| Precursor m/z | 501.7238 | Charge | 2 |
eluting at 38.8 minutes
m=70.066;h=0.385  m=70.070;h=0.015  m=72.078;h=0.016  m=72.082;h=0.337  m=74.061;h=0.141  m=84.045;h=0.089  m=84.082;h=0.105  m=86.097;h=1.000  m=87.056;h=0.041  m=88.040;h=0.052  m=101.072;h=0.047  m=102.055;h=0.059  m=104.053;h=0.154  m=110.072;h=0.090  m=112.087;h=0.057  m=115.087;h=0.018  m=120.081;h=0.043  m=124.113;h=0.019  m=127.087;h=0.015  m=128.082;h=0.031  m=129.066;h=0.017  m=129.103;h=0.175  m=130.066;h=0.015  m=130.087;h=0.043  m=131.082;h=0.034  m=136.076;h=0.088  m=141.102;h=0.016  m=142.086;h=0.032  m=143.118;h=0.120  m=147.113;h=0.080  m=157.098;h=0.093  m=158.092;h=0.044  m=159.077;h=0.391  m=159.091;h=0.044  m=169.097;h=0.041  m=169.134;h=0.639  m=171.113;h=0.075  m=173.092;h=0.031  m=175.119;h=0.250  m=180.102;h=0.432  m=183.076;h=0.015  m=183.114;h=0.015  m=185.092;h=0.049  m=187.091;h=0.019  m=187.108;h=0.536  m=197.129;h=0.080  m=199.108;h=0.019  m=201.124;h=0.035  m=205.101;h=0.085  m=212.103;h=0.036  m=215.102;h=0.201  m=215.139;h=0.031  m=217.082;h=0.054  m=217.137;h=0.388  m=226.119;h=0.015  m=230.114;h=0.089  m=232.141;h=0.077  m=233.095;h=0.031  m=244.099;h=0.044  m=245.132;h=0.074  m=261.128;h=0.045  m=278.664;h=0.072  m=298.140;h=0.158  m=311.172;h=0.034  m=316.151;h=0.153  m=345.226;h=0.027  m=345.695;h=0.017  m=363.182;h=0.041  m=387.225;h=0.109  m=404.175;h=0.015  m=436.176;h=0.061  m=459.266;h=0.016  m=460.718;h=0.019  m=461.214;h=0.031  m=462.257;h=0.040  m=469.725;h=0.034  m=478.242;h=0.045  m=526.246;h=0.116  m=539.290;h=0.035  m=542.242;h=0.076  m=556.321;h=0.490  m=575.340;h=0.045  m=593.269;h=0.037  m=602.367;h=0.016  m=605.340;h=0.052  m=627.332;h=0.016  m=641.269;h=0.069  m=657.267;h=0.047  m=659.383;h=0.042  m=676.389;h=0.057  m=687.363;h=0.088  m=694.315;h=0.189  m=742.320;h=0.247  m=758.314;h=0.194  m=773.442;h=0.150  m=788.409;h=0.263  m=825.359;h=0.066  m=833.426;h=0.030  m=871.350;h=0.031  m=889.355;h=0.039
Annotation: {"y1": 175.119, "y2": 232.141, "y3": 363.182, "y4": 526.246, "y5": 641.269, "y6": 742.320, "y7": 889.355, "b2": 261.128, "y1-NH3": 158.092, "y7-CH4SO": 825.359, "y7-H2O": 871.350, "y7-H2O^2": 436.176, "b2-CH4SO": 197.129, "precursor-CH4SO^2": 469.725, "imm(T)": 74.061, "imm(L/I)": 86.097, "imm(D)": 88.040, "imm(M)": 104.053, "imm(R-NH3)": 112.087, "imm(Y)": 136.076}
Sequence: LM[Oxidation]TDYMGR 0.90 or LMTDYM[Oxidation]GR 0.10
Same sequence; the site is what is uncertain.
Chemical formula: C41H67N11O14S2 | Calculated mass: 1001.4310 Da | Bonds covered: 7 of 7 | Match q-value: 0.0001 | Source protein: Glutamate--cysteine ligase (Pden_2845, A1B5Y5) | Position in protein: 160-167 | Neutral mass: 1001.433 Da | Order not fixed by the main ion series: none

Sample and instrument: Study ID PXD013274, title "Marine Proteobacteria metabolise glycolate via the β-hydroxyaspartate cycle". The sample analysed here came from Paracoccus denitrificans PD1222. Sample conditions: strain: PD1222; material: cells; time: mid-exponential phase; extract: SDS lysate, tryptic peptides (SP3). The protease used was trypsin. Data acquired on Q Exactive.